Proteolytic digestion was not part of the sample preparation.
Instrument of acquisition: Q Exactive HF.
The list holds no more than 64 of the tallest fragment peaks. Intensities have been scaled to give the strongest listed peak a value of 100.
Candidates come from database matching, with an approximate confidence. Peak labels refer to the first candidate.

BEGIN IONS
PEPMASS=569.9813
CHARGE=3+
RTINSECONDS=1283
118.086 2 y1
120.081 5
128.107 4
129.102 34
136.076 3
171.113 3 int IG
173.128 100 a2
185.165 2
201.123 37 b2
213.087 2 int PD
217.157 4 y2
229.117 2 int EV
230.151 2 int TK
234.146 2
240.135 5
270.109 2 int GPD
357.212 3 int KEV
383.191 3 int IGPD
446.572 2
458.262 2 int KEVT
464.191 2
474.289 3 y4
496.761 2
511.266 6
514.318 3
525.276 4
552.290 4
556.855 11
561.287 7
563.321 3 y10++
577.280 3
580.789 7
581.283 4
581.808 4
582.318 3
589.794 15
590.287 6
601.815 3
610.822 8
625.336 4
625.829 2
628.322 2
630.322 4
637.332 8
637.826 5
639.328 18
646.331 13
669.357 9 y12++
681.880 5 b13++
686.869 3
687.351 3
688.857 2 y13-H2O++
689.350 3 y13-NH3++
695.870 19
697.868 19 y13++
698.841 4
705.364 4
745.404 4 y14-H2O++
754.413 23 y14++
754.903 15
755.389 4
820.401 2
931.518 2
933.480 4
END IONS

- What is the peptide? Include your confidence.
  TVIGPDGHKEVTKEVV, 0.99

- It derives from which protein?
  Fibrinogen alpha chain (FGA, P02671), residues 468 to 483.

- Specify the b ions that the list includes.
  b2 and b13.

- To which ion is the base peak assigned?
  The signal at m/z 173.128 corresponds to a2, namely the first 2 residues (TV), charge 1+, minus CO.

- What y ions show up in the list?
  y1, y2, y4, y10, y12, y13 and y14.